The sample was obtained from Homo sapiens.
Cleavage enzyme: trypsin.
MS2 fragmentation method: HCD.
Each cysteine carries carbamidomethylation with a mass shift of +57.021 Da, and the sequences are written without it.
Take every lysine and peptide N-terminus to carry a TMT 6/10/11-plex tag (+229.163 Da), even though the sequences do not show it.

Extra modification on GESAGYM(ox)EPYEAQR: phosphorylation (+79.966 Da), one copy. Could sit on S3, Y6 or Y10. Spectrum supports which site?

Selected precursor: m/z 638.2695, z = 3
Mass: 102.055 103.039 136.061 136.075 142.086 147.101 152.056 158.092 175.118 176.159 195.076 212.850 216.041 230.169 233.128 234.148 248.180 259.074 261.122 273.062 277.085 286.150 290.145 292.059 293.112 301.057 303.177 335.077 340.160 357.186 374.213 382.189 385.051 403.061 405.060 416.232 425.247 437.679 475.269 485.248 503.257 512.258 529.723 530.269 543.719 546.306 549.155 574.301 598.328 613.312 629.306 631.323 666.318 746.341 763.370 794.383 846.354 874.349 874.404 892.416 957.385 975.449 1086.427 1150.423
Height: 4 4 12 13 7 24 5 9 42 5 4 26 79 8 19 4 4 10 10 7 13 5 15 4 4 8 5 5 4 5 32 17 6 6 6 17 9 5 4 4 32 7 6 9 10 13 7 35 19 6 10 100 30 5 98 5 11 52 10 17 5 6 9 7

Modified at Y6: GESAGY(ph)M(ox)EPYEAQR. On the basis of b4+ at 574.301 and b5+ at 631.323, the site that fits is Y6, not S3. What is seen for y5+ at 666.318, y6+ at 763.370 and b6+ at 874.349 fits Y6 and does not fit Y10.

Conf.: 0.99
Labelled peaks:
102.055 immonium E
136.075 immonium Y
158.092 y1-NH3+
175.118 y1+
216.041 immonium Y(ph)
230.169 whole tag
233.128 int(PY-CO)
259.074 int(M(ox)E-H2O)
261.122 int(PY)
273.062 int(GY(ph)-CO)
277.085 int(M(ox)E)
286.150 y2-NH3+
293.112 int(YE)
301.057 int(GY(ph))
303.177 y2+
357.186 y3-NH3+
374.213 y3+
382.189 y6++
416.232 b2+
475.269 a3+
485.248 y4-H2O+
546.306 a4+
574.301 b4+
613.312 b5-H2O+
631.323 b5+
666.318 y5+
746.341 y6-NH3+
763.370 y6+
846.354 a6+
874.349 b6+
874.404 y7-H2O+
892.416 y7+
957.385 b7-CH4SO+
975.449 y8-CH4SO+
1086.427 b8-CH4SO+
1150.423 b8+